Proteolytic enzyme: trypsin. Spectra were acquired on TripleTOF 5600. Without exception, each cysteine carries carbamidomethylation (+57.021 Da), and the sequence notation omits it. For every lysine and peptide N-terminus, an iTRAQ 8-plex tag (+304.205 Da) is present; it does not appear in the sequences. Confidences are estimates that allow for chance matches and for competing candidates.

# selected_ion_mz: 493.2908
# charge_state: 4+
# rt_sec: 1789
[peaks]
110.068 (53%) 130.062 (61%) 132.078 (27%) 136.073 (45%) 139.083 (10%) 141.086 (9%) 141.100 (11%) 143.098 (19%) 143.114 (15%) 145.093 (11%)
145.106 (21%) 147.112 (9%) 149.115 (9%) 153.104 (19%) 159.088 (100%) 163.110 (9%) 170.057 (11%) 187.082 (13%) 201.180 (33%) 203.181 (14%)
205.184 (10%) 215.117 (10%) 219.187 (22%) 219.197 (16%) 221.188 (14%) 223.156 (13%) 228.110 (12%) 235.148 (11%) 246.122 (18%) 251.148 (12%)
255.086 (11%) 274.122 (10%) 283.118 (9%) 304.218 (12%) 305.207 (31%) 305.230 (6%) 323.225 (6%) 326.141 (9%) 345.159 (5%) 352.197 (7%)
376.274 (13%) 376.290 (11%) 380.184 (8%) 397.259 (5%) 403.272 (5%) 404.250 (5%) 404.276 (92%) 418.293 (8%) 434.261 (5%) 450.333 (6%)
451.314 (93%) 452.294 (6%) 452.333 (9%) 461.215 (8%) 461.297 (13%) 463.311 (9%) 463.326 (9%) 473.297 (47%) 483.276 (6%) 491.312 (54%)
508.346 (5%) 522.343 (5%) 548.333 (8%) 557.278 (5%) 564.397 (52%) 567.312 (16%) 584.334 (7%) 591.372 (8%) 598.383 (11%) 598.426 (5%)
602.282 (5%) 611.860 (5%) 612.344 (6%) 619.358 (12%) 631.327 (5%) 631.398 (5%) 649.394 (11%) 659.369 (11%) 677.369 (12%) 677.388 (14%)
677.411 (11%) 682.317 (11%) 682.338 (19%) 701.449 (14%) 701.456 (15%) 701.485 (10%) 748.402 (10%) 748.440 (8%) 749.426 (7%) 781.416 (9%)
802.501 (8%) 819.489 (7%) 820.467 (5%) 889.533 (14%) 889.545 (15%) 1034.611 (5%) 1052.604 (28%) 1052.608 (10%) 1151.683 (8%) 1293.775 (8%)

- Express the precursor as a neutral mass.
  1969.134 Da, obtained as 4 × (m/z − 1.00728).

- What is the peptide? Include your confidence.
  VSWAAVYSTHLK (confident, 99%)

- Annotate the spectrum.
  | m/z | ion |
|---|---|
| 451.31 | y1 |
| 564.40 | y2 |
| 701.46 | y3 |
| 802.50 | y4 |
| 889.55 | y5 |
| 1052.60 | y6 |
| 1151.68 | y7 |
| 611.86 | y8++ |
| 404.28 | b1 |
| 491.31 | b2 |
| 677.39 | b3 |
| 748.44 | b4 |
| 1034.61 | y6-H2O |
| 473.30 | b2-H2O |
| 659.37 | b3-H2O |
| 376.29 | a1 |
| 463.31 | a2 |
| 649.39 | a3 |
| 352.20 | internal THL |

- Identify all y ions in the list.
  y1, y2, y3, y4, y5, y6, y7 and y8.

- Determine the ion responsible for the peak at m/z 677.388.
  m/z 677.388 is assigned as b3, that is, the first 3 residues (VSW), charge 1+.

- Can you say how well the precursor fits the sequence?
  Theory gives m/z 493.2884; the error is then +4.8 ppm.